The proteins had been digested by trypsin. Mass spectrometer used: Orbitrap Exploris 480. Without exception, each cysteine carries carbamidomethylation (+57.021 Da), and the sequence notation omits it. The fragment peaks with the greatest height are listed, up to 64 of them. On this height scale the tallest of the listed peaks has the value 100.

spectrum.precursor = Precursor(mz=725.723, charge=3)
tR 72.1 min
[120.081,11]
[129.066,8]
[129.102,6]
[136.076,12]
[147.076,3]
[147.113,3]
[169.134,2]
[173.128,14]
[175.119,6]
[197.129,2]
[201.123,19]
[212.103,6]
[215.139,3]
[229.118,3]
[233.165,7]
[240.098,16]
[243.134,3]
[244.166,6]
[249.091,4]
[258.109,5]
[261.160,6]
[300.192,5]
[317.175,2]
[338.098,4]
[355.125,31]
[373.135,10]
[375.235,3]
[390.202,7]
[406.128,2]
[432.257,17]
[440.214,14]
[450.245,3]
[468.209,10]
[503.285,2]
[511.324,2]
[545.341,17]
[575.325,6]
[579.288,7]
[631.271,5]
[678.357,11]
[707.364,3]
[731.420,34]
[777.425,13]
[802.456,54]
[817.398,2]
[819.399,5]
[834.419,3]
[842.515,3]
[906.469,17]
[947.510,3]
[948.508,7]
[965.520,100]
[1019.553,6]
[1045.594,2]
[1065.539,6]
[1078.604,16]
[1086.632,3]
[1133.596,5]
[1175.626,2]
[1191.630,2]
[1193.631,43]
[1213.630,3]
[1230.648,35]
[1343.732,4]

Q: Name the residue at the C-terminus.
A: Arginine [R].

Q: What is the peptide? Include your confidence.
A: SIVAGGVTM(ox)LPNIEVVEQFR (confidence 0.99)

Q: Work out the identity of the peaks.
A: y1 +R 175.119; y3 +QF 450.245; y4 +E 579.288; y5 +V 678.357; y6 +V 777.425; y7 +E 906.469; y8 +I 1019.553; y9 +N 1133.596; y10 +P 1230.648; y11 +L 1343.732; b2 +SI 201.123; b3 +V 300.192; y10-NH3 1213.630; a2 173.128; F immonium 120.081

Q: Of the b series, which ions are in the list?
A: b2 and b3.

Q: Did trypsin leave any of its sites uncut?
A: Missed sites: 0.

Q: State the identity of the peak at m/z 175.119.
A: m/z 175.119 is assigned as y1, that is, the last residue (R), charge 1+.

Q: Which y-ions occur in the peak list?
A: y1, y3, y4, y5, y6, y7, y8, y9, y10 and y11.